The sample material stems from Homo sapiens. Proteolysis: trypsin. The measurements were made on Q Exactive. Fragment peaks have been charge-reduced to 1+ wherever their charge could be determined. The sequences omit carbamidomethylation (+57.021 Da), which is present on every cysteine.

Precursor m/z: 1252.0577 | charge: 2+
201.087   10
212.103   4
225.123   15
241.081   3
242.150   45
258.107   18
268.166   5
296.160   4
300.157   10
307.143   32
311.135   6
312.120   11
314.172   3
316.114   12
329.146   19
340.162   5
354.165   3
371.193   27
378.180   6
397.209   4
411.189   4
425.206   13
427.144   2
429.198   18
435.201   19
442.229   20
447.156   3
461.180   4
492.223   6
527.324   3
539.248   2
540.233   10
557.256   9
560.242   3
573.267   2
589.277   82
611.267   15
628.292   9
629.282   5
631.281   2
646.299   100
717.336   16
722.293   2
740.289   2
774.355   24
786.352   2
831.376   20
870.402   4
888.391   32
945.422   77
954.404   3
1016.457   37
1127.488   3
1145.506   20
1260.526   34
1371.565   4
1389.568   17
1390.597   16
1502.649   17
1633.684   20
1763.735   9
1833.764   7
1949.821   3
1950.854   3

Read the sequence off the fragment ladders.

Neutral mass 2502.101 Da (precursor m/z 1252.0577, 2+).

y ions read from the C-terminal end; the starting point is water plus a proton (19.018):
y2 307.143: +288.125 = perhaps C(+57.02) + K (order unknown)
y3 378.180: +71.037 = A
y4 435.201: +57.021 = G
y5 492.223: +57.022 = G
y6 589.277: +97.054 = P
y7 646.299: +57.022 = G
y8 717.336: +71.037 = A
y9 774.355: +57.019 = G
y10 831.376: +57.021 = G
y11 888.391: +57.015 = G
y12 945.422: +57.031 = G
y13 1016.457: +71.035 = A
y14 1145.506: +129.049 = E
y15 1260.526: +115.020 = D
y16 1389.568: +129.042 = E
y17 1502.649: +113.081 = L/I
y18 1633.684: +131.035 = M
y20 1833.764: +200.080 = perhaps A + E (order unknown)
Subtracting the last y ion from MH+: 669.34 = an open gap

Here is the b series, read from the N-terminus and starting from a proton (1.007):
b2 242.150: +241.143 = perhaps L/I + Q (order unknown)
b3 371.193: +129.043 = E
b4 442.229: +71.036 = A

From b 442.229, y 1833.764 and the neutral mass: 228.12 = perhaps D + L/I, or E + V (order unknown)

Putting the steps together: <gap 241.143>EA<gap 228.12><gap 200.080>MLEDEAGGGGAGPGGA<gap 288.125>. This is not a full sequence. Each L may be isoleucine.

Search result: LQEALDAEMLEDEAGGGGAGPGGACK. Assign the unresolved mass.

241.143 Da is LQ, whose residues add up to 241.143.
228.12 Da is LD, whose residues add up to 228.111.
200.080 Da is AE, whose residues add up to 200.080.
288.125 Da is C(+57.02)K, whose residues add up to 288.126.
The peptide's calculated mass is 2502.100 Da.

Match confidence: 85%
Also possible: LQEADLAEMLEDEAGGGGAGPGGACK, probability 10%
Annotation (top candidate):
m/z 646.299: y7
m/z 589.277: y6
m/z 945.422: y12
m/z 242.150: b2
m/z 1016.457: y13
m/z 1260.526: y15
m/z 888.391: y11
m/z 307.143: y2
m/z 371.193: b3
m/z 774.355: y9
m/z 831.376: y10
m/z 1633.684: y18
m/z 1145.506: y14
m/z 442.229: b4
m/z 435.201: y4
m/z 329.146: int QEA
m/z 258.107: int QE
m/z 429.198: int EALD
m/z 1502.649: y17
m/z 1389.568: y16
m/z 717.336: y8
m/z 225.123: b2-NH3
m/z 425.206: b4-NH3
m/z 316.114: int DAE
m/z 300.157: int ALD
m/z 201.087: int EA
m/z 1833.764: y20
m/z 311.135: int QEA-H2O
m/z 378.180: y3
m/z 492.223: y5
m/z 212.103: int GPG
m/z 296.160: int EAL-H2O
m/z 1371.565: y16-H2O
m/z 447.156: int DAEM
m/z 314.172: int EAL
m/z 1127.488: y14-H2O
m/z 354.165: b3-NH3